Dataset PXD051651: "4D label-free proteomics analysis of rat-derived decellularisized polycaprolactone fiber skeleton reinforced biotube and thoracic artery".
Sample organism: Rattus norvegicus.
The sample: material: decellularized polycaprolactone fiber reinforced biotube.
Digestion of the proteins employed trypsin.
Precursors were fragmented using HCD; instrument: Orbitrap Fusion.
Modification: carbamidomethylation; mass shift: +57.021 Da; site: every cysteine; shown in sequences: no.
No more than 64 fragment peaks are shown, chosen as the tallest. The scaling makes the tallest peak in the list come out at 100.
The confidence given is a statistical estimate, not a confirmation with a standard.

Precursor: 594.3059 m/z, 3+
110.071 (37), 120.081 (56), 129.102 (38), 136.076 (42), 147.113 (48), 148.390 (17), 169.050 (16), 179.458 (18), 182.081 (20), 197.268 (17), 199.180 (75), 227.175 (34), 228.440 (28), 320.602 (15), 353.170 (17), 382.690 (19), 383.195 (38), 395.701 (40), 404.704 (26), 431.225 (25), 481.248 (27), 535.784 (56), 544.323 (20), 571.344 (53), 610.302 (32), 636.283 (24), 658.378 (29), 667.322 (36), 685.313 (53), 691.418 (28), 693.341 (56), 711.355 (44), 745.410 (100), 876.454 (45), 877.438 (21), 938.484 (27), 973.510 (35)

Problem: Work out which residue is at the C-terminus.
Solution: Lysine, symbol K.

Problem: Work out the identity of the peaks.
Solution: 745.410 (y_7) | 535.784 (y_10++) | 693.341 (b_6-H2O) | 571.344 (y_5) | 147.113 (y_1) | 876.454 (y_8) | 711.355 (b_6) | 395.701 (b_7-H2O++) | 129.102 (y_1-H2O) | 110.071 (immonium H) | 973.510 (y_9) | 610.302 (b_5) | 658.378 (y_6) | 404.704 (b_7++)

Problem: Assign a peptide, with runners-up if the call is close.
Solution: EMLHVTPPMSSPDVLK, probability 0.99

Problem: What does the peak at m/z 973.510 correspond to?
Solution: m/z 973.510, ion y_9, the last 9 residues (PMSSPDVLK), charge 1+.

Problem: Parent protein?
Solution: Sulfide:quinone oxidoreductase, mitochondrial (Sqor, A0A9K3Y7D1), residues 290 to 305.